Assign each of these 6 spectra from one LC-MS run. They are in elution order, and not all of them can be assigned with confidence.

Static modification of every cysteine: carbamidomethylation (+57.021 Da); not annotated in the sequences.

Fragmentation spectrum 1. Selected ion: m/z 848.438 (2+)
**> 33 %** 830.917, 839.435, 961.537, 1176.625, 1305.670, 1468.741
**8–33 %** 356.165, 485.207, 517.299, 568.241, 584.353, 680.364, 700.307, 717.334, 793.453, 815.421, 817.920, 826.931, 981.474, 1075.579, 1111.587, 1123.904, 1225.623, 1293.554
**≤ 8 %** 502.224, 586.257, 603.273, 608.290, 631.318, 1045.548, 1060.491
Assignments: none
Proposed peptides: unassigned

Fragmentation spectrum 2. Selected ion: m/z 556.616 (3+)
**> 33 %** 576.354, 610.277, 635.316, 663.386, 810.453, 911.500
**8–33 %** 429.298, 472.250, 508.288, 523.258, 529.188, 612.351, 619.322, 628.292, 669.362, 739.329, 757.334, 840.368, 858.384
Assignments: none
Proposed peptides: unassigned

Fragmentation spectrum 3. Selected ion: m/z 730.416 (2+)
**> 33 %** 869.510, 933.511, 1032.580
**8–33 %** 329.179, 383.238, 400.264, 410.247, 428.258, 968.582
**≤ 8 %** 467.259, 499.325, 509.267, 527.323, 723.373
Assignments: y7 723.373; y9 933.511; y9++ 467.259; y10 1032.580; b6 527.323; y9-CH4SO 869.510; y10-CH4SO 968.582; a6 499.325
Proposed peptides:
#1 TGVAVVPITLM[Oxidation]GTGK [90%]
Order not fixed by the main ion series: T1-V5, P7-I8, T9-K15

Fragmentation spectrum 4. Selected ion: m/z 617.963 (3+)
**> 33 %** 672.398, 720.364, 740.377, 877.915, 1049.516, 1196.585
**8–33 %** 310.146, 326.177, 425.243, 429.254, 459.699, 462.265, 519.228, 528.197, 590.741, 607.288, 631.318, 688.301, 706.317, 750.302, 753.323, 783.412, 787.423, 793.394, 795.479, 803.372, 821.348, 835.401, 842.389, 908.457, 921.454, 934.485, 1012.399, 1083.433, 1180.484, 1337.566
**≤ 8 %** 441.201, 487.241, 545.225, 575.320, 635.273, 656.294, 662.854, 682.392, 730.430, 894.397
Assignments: none
Proposed peptides: unknown

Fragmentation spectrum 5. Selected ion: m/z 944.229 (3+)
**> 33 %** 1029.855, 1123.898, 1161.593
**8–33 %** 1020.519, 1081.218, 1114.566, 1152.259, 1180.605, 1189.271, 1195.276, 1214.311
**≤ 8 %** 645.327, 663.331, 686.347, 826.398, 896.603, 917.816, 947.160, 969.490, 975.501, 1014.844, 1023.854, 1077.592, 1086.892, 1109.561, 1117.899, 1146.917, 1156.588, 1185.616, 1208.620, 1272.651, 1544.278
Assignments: none
Proposed peptides: unidentified

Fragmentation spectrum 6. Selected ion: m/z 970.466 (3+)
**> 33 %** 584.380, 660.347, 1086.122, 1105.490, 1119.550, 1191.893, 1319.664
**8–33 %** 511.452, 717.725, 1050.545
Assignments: none
Proposed peptides: not identified

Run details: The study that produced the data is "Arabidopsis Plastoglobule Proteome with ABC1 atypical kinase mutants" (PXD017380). Biological source: Arabidopsis thaliana. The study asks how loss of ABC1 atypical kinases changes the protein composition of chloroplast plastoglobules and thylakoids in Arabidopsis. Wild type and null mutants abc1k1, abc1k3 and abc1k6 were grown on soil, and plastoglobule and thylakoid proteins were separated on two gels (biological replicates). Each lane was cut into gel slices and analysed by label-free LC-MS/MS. Experimental condition: strain: Col-0; time: 2.5 weeks growth; medium: soil, 16 hour photoperiod. Digest: trypsin. The peptides were measured on Q Exactive.